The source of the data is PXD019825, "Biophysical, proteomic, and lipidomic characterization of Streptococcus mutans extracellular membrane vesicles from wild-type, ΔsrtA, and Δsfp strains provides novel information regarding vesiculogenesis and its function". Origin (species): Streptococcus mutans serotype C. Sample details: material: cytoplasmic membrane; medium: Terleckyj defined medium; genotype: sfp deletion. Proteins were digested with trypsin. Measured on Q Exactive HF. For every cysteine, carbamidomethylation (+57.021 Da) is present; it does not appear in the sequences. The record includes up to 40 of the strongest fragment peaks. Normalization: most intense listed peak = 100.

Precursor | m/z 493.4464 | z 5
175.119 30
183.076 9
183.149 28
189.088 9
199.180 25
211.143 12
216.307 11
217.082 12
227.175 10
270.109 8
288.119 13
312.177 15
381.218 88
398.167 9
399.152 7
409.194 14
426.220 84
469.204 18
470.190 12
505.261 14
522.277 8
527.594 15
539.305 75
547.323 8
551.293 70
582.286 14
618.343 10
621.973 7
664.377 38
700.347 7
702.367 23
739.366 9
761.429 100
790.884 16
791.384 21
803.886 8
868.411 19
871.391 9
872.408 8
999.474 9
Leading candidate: QASEAIKEEAERAGQYYINHR
Match probability: 90%
Also possible: -
Mods: none
Calculated mass: 2462.1938 Da
Precursor error: +0.7 ppm
Cleavages seen: 9 of 20
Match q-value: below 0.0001
Species: Streptococcus mutans
Measured neutral mass: 2462.196 Da
Order not fixed by the main ion series: Q1-I6, A10-Y16
Explained peaks:
175.119  y1
183.076  b2-NH3
189.088  internal SE-CO
217.082  internal SE
270.109  b3-NH3
288.119  internal ASE
312.177  y2
398.167  b4-H2O
399.152  b4-NH3
409.194  y3-NH3
426.220  y3
469.204  b5-H2O
470.190  b5-NH3
522.277  y4-NH3
539.305  y4
582.286  b6-H2O
621.973  y15(3+)
702.367  y5
739.366  y12(2+)
790.884  b15-H2O(2+)
791.384  b15-NH3(2+)
803.886  y13(2+)
868.411  y14(2+)